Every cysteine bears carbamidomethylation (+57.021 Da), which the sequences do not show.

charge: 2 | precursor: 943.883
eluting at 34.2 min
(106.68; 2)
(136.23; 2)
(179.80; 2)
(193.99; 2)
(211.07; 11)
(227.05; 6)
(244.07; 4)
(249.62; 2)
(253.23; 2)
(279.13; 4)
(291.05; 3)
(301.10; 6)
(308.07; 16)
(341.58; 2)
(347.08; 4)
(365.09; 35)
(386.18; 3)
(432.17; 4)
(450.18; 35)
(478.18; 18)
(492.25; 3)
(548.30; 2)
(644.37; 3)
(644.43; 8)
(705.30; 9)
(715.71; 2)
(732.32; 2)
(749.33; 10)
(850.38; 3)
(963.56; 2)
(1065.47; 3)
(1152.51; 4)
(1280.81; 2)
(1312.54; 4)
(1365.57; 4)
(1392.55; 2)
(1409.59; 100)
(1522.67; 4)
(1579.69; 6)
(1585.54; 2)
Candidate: CM(+15.99)GIPCSTNTPCGPYR 99%
Mods: oxidation on M2 | Monoisotopic mass: 1885.7579 Da | Intensity explained: 79% | Bonds covered: 9 of 15 | Neutral mass: 1885.751 Da
Matched peaks: {"b2-CH4SO": 244.07, "b3-CH4SO": 301.10, "b2": 308.07, "b3-H2O": 347.08, "b3": 365.09, "a4": 450.18, "b4": 478.18, "y4": 492.25, "y12++": 705.30, "y6-NH3": 732.32, "y6": 749.33, "y7": 850.38, "y9": 1065.47, "y10": 1152.51, "y11": 1312.54, "y12-NH3": 1392.55, "y12": 1409.59, "y13": 1522.67, "y14": 1579.69}

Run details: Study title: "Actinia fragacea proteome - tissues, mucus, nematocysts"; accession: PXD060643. The sample was obtained from Actinia fragacea. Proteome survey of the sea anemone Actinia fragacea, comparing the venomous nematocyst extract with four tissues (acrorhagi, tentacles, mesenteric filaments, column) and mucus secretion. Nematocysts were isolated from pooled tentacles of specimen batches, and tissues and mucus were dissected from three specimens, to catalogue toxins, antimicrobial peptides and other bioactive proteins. Sample details: material: nematocysts; extract: SDT buffer protein extract, trypsin digest. Digestion enzyme: trypsin. MS instrument: Q Exactive HF.